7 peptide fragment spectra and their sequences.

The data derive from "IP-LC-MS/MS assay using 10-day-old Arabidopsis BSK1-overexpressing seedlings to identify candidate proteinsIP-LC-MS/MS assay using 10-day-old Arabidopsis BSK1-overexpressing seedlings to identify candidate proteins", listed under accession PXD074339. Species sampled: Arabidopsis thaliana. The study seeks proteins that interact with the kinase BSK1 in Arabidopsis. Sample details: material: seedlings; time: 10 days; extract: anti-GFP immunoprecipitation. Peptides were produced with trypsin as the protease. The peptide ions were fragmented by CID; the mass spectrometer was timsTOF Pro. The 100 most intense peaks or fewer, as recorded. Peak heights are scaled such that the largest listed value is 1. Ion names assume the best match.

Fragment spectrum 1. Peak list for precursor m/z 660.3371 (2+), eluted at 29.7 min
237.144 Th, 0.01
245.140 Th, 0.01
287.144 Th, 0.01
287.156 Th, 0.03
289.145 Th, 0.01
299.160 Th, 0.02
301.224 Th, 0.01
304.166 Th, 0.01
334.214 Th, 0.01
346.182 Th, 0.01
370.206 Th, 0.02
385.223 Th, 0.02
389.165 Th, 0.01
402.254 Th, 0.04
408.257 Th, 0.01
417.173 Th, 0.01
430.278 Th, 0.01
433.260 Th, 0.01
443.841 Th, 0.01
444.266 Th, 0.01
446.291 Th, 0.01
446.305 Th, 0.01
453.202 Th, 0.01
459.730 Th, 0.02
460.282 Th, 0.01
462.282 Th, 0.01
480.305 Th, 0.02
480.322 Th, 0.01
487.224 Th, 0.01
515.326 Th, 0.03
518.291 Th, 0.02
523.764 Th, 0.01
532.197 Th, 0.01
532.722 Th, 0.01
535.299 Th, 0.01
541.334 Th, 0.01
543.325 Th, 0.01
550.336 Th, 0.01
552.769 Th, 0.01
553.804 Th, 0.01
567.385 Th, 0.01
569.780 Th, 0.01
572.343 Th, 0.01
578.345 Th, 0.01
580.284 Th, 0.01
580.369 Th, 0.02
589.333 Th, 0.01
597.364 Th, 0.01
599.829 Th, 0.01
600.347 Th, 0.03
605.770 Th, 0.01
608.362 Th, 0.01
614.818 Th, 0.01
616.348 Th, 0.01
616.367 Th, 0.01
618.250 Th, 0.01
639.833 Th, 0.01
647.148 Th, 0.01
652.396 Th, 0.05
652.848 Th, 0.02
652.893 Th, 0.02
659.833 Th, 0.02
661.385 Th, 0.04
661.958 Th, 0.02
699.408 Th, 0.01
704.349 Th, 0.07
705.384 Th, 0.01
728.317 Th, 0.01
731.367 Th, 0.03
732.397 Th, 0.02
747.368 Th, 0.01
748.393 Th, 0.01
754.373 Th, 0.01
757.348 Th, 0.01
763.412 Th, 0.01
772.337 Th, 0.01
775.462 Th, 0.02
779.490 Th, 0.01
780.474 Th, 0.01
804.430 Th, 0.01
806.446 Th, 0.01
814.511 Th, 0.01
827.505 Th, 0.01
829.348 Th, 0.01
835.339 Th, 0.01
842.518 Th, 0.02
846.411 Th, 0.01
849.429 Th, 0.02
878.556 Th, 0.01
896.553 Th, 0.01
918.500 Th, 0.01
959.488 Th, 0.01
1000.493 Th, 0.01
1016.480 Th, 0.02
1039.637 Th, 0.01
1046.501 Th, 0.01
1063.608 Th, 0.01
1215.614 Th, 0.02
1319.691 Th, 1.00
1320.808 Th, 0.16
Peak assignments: 616.348 y5+ | 731.367 y6+ +D | 846.411 y7+ +D | 959.488 y8+ +L | 704.349 b6+ | 1046.501 b9+ +VDQ | 385.223 y3-NH3+
Call: FRGLDDVDQVR (confidence 90%)
Precursor mass error: -2.5 ppm
Cleavages seen: 5 of 10
Observed mass: 1318.660 Da

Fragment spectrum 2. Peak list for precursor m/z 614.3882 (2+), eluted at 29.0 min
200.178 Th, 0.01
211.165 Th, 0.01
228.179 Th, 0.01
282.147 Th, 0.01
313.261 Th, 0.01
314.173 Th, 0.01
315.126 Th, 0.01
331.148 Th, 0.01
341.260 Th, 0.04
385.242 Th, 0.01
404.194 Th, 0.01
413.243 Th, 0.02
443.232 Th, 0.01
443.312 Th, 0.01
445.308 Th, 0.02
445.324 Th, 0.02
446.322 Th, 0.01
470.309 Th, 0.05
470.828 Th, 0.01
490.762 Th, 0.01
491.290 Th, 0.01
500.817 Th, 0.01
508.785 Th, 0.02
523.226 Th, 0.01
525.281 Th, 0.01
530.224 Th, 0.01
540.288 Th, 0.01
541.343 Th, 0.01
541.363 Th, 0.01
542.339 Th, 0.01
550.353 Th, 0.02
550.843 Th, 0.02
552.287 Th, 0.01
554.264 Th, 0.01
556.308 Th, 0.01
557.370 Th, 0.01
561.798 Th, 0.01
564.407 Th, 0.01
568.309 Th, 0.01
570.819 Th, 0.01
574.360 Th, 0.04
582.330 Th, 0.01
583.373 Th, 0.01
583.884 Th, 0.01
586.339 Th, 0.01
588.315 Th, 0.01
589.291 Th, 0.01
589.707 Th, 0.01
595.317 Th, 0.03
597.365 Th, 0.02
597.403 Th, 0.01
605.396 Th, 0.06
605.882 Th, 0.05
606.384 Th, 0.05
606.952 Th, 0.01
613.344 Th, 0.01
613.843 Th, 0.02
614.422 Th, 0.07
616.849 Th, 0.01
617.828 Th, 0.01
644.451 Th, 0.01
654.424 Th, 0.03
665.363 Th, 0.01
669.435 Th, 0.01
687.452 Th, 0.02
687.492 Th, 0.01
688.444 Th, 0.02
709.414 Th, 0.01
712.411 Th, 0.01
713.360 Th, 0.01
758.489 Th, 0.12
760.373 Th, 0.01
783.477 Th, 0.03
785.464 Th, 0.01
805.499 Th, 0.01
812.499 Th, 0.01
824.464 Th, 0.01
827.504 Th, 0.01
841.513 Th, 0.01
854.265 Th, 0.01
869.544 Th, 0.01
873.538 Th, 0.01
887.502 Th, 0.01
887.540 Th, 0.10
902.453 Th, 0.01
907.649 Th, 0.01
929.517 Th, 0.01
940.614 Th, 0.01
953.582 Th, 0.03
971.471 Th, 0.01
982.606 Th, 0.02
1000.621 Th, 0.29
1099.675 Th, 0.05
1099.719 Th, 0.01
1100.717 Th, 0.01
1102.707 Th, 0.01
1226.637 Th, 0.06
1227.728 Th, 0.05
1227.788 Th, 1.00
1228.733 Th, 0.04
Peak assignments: 445.324 y4+ | 574.360 y5+ +E | 687.452 y6+ +L | 758.489 y7+ +A | 887.540 y8+ +E | 1000.621 y9+ +L | 500.817 y9++ | 1099.675 y10+ +V | 550.353 y10++ | 341.260 b3+ +KVL | 470.309 b4+ +E | 541.343 b5+ +A | 654.424 b6+ +L | 783.477 b7+ +E | 953.582 b9+ +GL | 669.435 y6-H2O+ | 982.606 y9-H2O+ | 200.178 a2+ | 313.261 a3+ | 605.396 prec-H2O++ | 605.882 prec-NH3++ | 1227.788 prec+ | 314.173 int LEA | 413.243 int VLEA | 606.384 prec-NH3++ isotope
Call: KVLEALEGLKK (confidence 99%)
Precursor mass error: +1.6 ppm
Cleavages seen: 8 of 10
Observed mass: 1226.762 Da

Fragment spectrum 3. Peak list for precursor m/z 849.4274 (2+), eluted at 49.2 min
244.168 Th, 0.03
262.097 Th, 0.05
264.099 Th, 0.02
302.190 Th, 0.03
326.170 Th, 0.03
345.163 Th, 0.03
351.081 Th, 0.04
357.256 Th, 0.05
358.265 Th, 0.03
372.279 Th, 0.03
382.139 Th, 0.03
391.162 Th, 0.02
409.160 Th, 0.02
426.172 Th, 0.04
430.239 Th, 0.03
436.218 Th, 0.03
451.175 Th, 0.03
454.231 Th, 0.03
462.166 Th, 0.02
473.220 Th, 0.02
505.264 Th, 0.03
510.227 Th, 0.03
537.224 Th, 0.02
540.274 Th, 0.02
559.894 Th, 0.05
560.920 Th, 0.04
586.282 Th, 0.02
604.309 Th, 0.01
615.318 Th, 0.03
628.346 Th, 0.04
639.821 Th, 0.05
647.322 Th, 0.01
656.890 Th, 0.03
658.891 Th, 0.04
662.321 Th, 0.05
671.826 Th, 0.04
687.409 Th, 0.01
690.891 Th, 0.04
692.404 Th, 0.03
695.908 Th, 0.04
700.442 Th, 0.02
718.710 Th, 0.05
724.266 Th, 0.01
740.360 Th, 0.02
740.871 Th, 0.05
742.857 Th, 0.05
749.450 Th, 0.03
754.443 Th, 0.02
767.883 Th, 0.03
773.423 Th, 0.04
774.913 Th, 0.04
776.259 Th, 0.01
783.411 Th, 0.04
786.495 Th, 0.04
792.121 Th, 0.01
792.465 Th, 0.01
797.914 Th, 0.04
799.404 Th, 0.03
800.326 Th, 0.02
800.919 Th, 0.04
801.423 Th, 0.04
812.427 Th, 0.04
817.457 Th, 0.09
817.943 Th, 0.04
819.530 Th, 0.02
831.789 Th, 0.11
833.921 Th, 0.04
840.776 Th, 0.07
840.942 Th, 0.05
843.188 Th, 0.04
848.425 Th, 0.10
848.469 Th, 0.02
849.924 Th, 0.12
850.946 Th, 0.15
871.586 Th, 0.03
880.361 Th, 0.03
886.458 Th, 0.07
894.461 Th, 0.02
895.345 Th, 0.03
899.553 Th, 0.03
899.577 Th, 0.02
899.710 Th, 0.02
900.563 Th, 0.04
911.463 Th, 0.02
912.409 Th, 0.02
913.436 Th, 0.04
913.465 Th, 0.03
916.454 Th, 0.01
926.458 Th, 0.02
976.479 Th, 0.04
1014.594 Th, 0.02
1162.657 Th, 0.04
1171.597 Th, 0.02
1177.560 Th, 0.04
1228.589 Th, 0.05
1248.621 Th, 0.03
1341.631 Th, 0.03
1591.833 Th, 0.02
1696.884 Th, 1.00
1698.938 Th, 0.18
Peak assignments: 244.168 y2+ +PK | 357.256 y3+ +I | 786.495 y7+ | 899.553 y8+ +I | 1014.594 y9+ +D | 409.160 b3+ +NM(+15.99)F | 537.224 b4+ +Q | 912.409 b7+ +FDI | 1341.631 b11+ | 783.411 y13-H2O++ | 473.220 b4-CH4SO+ | 662.321 b11-H2O++ | 767.883 b13-NH3++ | 840.942 prec-NH3++
Call: NM(+15.99)FQFDISKVDIPK (confidence 90%)
Precursor mass error: -5.4 ppm
Cleavages seen: 7 of 13
Observed mass: 1696.840 Da

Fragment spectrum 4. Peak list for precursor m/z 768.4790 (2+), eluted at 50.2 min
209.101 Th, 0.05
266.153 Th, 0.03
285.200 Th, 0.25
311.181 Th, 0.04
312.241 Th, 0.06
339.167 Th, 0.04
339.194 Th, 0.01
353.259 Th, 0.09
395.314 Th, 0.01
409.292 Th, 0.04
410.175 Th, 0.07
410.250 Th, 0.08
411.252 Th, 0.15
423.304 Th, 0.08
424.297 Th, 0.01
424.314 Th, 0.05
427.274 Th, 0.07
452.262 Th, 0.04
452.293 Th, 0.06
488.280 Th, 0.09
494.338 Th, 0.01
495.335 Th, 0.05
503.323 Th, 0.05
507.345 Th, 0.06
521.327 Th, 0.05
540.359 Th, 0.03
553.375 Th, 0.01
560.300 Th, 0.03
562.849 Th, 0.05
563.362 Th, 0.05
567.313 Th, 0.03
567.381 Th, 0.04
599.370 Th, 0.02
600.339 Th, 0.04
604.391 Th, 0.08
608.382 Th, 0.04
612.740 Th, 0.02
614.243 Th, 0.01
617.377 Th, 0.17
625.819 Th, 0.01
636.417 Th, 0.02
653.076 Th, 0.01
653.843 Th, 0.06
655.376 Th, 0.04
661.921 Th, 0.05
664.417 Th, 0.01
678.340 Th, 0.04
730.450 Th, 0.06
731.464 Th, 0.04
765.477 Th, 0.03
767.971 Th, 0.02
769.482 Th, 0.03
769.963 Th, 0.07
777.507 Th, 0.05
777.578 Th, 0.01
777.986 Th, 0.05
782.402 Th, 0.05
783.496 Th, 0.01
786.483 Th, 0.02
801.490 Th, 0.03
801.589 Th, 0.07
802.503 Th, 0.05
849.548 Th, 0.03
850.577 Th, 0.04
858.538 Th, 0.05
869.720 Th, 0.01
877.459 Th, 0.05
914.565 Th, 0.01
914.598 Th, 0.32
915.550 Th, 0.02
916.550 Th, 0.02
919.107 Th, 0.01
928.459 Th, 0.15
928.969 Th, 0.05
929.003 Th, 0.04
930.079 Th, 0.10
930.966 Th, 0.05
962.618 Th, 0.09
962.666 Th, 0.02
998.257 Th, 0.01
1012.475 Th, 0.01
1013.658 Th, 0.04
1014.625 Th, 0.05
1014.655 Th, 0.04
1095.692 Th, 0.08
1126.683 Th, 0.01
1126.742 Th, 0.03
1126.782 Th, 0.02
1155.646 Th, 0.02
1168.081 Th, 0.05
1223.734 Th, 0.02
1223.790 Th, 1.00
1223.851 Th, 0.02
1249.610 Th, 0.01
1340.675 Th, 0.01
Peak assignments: 503.323 y4+ | 617.377 y5+ +N | 730.450 y6+ +I | 801.490 y7+ +A | 914.565 y8+ +I | 1013.658 y9+ +V | 1126.742 y10+ +I | 1223.790 y11+ +P | 661.921 y12++ +V | 410.250 b5+ | 600.339 y5-NH3+ | 604.391 b7-H2O+ | 423.304 int PIVI | 494.338 int PIVIA | 1014.655 y9+ isotope
Call: AAAVPIVIAINKIDK (confidence 90%)
Precursor mass error: -0.8 ppm
Cleavages seen: 9 of 14
Observed mass: 1534.943 Da

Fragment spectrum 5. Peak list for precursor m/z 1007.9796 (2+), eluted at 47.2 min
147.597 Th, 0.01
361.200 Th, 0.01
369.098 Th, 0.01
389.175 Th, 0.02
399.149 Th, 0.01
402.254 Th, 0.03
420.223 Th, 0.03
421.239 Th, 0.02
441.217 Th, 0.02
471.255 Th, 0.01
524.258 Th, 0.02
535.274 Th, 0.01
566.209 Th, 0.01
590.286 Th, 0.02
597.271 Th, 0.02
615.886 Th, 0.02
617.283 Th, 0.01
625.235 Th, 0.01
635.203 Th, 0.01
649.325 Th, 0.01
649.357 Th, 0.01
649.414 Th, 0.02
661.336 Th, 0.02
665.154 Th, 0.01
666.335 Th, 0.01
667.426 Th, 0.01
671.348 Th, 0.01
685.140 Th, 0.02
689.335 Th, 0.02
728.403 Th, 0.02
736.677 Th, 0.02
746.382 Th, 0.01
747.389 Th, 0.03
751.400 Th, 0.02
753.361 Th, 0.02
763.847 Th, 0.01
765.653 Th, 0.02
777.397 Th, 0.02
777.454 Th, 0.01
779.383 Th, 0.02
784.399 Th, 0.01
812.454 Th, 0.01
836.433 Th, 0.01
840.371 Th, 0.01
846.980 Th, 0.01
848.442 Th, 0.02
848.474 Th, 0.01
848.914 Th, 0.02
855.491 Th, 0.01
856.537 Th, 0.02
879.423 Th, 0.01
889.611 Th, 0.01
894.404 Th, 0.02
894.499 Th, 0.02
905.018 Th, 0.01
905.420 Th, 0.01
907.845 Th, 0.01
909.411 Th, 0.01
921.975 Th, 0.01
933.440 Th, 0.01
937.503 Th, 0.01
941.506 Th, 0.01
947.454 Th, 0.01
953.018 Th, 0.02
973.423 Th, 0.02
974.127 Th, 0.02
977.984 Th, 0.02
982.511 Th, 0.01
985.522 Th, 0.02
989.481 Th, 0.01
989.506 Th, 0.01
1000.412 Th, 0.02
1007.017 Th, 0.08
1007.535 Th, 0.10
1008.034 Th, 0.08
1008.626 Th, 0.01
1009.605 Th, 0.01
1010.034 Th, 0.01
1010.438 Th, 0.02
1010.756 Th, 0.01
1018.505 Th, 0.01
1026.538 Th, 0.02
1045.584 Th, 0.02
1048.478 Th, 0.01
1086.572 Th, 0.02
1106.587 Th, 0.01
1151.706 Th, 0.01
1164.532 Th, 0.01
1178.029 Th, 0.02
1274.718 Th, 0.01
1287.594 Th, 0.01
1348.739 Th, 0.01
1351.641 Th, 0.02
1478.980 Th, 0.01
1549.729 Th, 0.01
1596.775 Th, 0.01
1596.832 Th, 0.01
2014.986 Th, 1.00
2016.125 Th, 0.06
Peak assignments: 420.223 y4+ | 779.383 y7+ +MLD | 894.404 y8+ +D | 1351.641 y12+ | 848.442 b8+ | 848.914 b15++ | 989.481 y9-H2O+ | 1549.729 y14-H2O+ | 840.371 b15-NH3++
Call: YGVKTDIAC(+57.02)LDMLDTGSR (confidence 90%)
Precursor mass error: -2.6 ppm
Cleavages seen: 6 of 17
Observed mass: 2013.945 Da

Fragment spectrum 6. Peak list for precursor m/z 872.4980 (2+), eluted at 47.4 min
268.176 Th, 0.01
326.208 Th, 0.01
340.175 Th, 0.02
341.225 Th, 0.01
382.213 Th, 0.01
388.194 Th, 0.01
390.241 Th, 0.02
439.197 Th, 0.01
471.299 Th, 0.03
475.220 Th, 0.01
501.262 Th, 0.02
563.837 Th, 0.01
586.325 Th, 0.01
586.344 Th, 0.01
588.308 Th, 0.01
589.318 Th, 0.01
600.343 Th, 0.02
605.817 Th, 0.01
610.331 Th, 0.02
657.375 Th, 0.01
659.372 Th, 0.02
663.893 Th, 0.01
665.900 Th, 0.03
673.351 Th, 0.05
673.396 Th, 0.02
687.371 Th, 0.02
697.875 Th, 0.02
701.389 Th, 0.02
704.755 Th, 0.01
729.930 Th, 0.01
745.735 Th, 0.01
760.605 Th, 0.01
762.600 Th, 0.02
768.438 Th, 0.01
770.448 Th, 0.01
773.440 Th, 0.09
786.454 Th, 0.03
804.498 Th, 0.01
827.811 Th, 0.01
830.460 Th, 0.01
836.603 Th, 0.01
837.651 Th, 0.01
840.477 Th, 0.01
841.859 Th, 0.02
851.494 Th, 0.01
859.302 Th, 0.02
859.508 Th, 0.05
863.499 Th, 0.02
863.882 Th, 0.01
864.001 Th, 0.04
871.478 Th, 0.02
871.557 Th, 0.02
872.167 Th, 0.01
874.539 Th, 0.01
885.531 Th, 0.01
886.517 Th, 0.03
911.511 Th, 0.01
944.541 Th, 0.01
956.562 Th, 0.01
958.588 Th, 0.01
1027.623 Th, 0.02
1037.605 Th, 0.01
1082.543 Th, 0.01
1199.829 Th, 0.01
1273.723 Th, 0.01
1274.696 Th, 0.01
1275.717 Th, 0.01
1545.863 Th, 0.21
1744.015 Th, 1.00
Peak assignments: 390.241 y4+ | 859.508 y9+ | 1273.723 y13+ | 701.389 y14++ +K | 729.930 y15++ +G | 1545.863 y16+ +S | 773.440 y16++ | 471.299 b5+ | 586.325 b6+ +D | 673.351 b7+ +S | 786.454 b8+ +L | 885.531 b9+ +V | 563.837 b12++ +GLA | 501.262 y5-H2O+ | 600.343 y6-H2O+ | 768.438 b8-H2O+ | 1037.605 b11-H2O+ | 863.499 prec-H2O++ | 864.001 prec-NH3++ | 1744.015 prec+ | 341.225 int VGLA
Call: VVSGKDSLVGLAVEAATK (confidence 90%)
Precursor mass error: +2.1 ppm
Cleavages seen: 10 of 17
Observed mass: 1742.981 Da

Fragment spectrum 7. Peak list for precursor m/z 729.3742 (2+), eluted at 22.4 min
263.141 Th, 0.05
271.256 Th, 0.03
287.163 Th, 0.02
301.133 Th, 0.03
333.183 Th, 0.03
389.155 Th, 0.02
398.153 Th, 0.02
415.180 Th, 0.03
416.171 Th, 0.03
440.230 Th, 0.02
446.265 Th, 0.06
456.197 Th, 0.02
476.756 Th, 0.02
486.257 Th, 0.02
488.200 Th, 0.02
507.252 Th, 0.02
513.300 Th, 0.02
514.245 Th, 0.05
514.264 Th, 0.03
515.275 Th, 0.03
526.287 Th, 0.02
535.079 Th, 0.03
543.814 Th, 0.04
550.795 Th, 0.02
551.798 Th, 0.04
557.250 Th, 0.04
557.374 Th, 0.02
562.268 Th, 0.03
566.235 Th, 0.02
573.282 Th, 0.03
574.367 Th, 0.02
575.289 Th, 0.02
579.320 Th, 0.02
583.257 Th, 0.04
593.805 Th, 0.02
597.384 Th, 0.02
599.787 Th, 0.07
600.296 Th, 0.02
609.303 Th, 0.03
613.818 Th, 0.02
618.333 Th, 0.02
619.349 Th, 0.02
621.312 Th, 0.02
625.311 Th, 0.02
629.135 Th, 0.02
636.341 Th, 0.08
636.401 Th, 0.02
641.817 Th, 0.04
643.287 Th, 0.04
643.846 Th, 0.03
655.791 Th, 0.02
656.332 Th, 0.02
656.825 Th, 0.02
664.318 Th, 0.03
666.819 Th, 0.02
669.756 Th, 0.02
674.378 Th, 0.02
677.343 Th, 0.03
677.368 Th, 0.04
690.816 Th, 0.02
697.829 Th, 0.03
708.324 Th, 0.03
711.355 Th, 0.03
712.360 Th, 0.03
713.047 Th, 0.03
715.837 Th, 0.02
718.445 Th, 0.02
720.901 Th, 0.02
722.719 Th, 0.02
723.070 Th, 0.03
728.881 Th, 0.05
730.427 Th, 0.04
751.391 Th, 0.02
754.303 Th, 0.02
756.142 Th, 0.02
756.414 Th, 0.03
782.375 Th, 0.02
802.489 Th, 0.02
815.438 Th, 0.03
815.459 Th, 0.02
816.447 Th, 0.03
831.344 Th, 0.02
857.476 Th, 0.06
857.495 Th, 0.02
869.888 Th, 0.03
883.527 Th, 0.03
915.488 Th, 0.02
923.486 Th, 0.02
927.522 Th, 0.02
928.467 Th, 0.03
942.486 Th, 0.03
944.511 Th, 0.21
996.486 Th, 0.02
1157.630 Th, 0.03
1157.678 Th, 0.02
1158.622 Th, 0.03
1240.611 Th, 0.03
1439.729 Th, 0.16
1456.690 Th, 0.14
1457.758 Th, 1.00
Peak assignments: 333.183 y3+ +DAK | 446.265 y4+ +I | 574.367 y5+ +K | 857.476 y8+ +GPE | 944.511 y9+ +S | 1157.630 y11+ +NV | 579.320 y11++ | 636.341 y12++ +N | 301.133 b2+ +WN | 415.180 b3+ +N | 514.245 b4+ +V | 1240.611 b11+ | 656.332 b12++ +A | 513.300 y10-H2O++ | 398.153 b3-NH3+ | 583.257 b5-H2O+ | 1457.758 prec+
Call: WNNVSGPEKIDAK (confidence 99%)
Precursor mass error: +1.9 ppm
Cleavages seen: 10 of 12
Observed mass: 1456.734 Da